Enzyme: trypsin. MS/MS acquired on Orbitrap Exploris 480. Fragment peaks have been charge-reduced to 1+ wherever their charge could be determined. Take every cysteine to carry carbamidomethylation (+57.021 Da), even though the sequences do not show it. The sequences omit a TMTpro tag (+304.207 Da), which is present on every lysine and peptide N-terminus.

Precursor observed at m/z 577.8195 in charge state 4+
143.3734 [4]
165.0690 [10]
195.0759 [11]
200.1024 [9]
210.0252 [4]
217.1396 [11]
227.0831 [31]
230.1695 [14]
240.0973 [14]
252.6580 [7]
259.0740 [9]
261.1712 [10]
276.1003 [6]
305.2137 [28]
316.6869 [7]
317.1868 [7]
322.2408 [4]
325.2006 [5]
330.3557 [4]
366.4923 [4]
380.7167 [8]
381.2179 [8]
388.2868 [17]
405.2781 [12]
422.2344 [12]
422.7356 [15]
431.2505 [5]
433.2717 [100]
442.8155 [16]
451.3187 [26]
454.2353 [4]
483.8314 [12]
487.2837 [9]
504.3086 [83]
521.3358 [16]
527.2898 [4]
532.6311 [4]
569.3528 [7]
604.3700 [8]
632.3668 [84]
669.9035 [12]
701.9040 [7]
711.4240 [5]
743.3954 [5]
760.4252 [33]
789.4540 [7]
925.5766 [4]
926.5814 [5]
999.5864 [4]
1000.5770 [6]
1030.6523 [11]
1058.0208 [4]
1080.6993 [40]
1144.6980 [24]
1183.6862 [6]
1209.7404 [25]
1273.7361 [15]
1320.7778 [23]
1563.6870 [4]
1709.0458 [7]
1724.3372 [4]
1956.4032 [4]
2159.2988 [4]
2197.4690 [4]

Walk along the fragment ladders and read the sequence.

Precursor neutral mass is 2307.249 Da (m/z 577.8195, charge state 4+).

y ladder from the C-terminus, baseline water + proton = 19.018:
y1 451.3187: +432.3009 = K(+304.21)
y3 1030.6523: +579.3336 = tentatively K(+304.21) + M(+15.99), order unknown
y4 1144.6980: +114.0457 = N
y5 1273.7361: +129.0381 = E
The last y ion falls 1034.52 short of MH+, which corresponds to a gap, left open

b-ion series, N-terminus onward, starting at 1.007 (a proton):
b1 433.2717: +432.2644 = Q with the terminal +304.21
b2 504.3086: +71.0369 = A
b3 632.3668: +128.0582 = Q
b4 760.4252: +128.0584 = Q

Joining the ladders at b 760.4252 and y 1273.7361: 275.10 = tentatively M(+15.99) + Q, order unknown

The steps fix QAQQ<gap 275.10>EN<gap 579.3336>K, where a mass stands for residues that they leave open.

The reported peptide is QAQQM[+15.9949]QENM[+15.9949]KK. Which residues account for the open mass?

275.10 Da is M[+15.9949]Q, whose residues add up to 275.094.
579.3336 Da is M[+15.9949]K[+304.2071], whose residues add up to 579.338.
The whole peptide comes to 2307.250 Da, against 2307.249 measured.

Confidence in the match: very strong
Fragment annotation: 433.2717 = b1; 632.3668 = b3; 504.3086 = b2; 1080.6993 = y4-CH4SO; 760.4252 = b4; 305.2137 = whole tag; 451.3187 = y1; 1209.7404 = y5-CH4SO; 1144.6980 = y4; 1273.7361 = y5; 405.2781 = a1; 1030.6523 = y3; 200.1024 = internal-AQ; 487.2837 = b2-NH3; 604.3700 = a3; 276.1003 = internal-QM[+15.9949]; 743.3954 = b4-NH3